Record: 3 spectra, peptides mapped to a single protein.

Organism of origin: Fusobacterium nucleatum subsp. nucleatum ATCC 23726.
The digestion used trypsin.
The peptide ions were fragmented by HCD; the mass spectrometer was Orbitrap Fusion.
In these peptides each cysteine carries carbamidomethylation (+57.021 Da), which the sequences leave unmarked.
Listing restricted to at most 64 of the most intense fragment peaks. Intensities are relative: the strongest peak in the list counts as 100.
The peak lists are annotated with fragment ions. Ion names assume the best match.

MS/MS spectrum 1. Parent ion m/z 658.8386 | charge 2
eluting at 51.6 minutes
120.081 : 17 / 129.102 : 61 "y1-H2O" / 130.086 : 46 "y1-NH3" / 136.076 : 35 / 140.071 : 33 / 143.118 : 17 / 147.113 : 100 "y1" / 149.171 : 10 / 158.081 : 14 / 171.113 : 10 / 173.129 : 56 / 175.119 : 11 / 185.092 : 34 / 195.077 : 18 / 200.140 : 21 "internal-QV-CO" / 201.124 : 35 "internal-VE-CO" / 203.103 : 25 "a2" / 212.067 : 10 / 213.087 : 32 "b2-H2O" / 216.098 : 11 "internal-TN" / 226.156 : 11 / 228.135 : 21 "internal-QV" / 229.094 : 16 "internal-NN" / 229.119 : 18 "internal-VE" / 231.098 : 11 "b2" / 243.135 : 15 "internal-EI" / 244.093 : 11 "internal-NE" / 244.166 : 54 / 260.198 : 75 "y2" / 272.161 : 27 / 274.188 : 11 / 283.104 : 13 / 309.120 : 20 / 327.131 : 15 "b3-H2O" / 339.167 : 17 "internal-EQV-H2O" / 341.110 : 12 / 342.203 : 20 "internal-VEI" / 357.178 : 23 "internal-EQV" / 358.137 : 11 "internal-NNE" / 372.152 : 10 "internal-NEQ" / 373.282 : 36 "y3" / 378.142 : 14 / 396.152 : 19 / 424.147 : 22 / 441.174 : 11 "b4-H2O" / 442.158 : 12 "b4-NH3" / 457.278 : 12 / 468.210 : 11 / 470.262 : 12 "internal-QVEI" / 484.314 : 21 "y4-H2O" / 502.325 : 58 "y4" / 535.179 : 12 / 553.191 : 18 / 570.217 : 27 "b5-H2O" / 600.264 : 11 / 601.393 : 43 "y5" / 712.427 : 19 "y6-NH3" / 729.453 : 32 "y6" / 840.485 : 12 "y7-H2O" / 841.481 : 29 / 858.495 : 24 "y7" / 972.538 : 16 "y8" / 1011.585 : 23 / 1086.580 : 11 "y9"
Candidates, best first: {"ETNNEQVEIIK": "99%"}

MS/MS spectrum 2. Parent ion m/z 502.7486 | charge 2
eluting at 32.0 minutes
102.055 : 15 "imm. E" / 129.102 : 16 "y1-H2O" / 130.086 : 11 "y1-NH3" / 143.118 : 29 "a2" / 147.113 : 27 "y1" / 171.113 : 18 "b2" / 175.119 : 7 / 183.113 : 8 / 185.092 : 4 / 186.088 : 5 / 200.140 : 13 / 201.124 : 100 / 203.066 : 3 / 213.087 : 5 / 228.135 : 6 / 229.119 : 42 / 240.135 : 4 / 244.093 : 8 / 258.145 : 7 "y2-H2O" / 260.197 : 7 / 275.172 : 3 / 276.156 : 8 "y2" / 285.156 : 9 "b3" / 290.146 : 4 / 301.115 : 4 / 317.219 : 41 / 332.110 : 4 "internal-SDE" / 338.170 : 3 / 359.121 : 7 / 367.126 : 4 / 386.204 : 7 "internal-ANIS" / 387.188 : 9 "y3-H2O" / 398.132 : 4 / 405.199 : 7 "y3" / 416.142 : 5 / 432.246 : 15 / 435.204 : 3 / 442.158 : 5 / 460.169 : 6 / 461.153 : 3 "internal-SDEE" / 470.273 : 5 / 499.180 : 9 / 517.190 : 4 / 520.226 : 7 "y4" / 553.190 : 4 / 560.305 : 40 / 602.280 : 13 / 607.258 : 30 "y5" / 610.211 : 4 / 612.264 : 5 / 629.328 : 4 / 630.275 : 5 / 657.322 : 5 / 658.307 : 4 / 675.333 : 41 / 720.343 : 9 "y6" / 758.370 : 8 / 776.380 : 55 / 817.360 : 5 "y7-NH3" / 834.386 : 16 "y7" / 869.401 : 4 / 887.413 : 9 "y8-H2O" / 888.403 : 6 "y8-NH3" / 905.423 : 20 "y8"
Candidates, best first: {"VANISDEEK": "99%"}

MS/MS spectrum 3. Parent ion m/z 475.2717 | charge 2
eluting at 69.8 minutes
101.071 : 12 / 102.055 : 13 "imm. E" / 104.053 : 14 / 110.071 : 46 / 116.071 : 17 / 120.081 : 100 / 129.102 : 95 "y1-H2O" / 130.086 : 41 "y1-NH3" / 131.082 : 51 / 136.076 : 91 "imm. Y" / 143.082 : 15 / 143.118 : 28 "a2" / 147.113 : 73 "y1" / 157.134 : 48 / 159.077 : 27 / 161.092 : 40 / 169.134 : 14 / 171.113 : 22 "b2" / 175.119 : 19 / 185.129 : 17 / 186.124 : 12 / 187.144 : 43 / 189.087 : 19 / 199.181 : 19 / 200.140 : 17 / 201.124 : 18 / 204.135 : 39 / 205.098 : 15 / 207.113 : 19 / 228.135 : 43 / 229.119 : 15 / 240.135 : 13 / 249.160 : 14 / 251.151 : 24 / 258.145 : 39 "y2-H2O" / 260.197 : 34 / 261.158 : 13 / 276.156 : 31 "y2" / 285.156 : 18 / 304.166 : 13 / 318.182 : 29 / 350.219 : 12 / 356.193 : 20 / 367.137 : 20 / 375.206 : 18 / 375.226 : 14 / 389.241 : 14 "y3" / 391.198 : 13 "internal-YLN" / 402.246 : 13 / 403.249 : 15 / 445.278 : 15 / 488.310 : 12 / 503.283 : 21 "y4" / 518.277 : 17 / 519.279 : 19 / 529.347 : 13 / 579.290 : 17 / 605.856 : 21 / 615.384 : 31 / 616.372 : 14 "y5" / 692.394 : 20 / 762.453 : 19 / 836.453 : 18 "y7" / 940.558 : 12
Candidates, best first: {"LGYLNLEK": "99%"}

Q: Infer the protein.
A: Disulfide isomerase (HMPREF0397_0026, D5R9Z1).

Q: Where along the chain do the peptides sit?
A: VANISDEEK (111-119), ETNNEQVEIIK (344-354), LGYLNLEK (437-444).

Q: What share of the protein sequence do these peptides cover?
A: In residues: 28 of 1475, or 2%.